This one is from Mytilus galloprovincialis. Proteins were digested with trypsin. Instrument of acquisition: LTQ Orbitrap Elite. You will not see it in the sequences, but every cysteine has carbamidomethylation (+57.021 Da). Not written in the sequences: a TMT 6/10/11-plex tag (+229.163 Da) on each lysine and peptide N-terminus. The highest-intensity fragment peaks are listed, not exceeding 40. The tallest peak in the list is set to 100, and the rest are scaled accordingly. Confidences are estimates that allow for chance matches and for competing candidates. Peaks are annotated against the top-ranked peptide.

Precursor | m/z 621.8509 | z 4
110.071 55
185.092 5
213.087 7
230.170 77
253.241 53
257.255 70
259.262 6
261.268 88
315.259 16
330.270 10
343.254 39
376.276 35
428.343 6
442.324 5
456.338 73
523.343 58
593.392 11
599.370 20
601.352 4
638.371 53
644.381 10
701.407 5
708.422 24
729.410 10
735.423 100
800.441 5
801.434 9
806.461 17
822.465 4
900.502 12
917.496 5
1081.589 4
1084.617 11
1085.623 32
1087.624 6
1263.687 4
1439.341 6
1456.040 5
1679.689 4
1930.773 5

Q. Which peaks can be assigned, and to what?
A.
- H immonium, 110.07
- internal PD-28, 185.09
- internal PD, 213.09
- whole tag, 230.17
- a1, 315.26
- b1, 343.25
- y1, 376.28
- a2, 428.34
- b2, 456.34
- y2, 523.34
- b3, 593.39
- internal NKE, 601.35
- y3, 638.37
- b4, 708.42
- internal QNKE, 729.41
- y4, 735.42
- y5, 806.46
- b5, 822.47
- y6-17, 917.50

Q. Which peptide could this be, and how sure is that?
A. IIHDNQNKEQAPDFK (confidence 0.99)

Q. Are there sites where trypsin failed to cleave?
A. 1 missed: after K8.